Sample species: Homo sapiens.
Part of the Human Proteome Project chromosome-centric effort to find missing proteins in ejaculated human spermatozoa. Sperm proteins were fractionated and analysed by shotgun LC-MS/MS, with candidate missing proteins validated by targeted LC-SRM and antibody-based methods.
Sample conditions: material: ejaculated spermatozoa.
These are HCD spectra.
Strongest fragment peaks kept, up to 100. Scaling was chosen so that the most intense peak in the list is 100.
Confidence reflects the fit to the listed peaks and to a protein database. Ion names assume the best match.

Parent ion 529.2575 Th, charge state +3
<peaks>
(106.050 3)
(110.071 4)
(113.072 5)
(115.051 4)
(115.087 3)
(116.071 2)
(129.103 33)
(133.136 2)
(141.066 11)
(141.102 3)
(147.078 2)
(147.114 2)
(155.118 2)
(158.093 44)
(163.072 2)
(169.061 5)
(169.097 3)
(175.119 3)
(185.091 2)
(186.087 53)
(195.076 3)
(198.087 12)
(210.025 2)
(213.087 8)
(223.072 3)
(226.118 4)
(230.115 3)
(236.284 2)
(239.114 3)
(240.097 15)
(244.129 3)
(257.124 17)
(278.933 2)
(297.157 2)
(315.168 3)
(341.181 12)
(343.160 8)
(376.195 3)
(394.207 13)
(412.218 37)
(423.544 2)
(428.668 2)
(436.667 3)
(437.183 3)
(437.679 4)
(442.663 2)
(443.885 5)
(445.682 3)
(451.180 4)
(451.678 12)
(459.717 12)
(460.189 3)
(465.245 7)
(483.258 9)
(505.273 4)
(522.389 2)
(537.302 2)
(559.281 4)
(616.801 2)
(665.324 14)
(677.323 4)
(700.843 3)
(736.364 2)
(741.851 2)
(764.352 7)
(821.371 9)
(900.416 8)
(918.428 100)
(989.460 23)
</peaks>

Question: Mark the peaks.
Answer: 106.05 -> y1 | 141.10 -> AP-CO internal | 158.09 -> a2 | 163.07 -> y2 | 169.06 -> b2-NH3 | 169.10 -> AP internal | 185.09 -> PD-CO internal | 186.09 -> b2 | 213.09 -> PD internal | 226.12 -> APG internal | 239.11 -> b3-H2O | 240.10 -> b3-NH3 | 244.13 -> DK internal | 257.12 -> b3 | 315.17 -> DKA internal | 341.18 -> PDK internal | 412.22 -> APDK internal | 443.89 -> y14^3 | 459.72 -> y10^2 | 505.27 -> y5 | 559.28 -> y12^2 | 616.80 -> y13^2 | 665.32 -> y14^2 | 677.32 -> y7 | 700.84 -> y15^2 | 736.36 -> y16^2 | 764.35 -> y8 | 821.37 -> y9 | 900.42 -> y10-H2O | 918.43 -> y10 | 989.46 -> y11

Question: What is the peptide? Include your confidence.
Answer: {"NAAPDKAPGSGDRVSGS": "very strong, 99%"}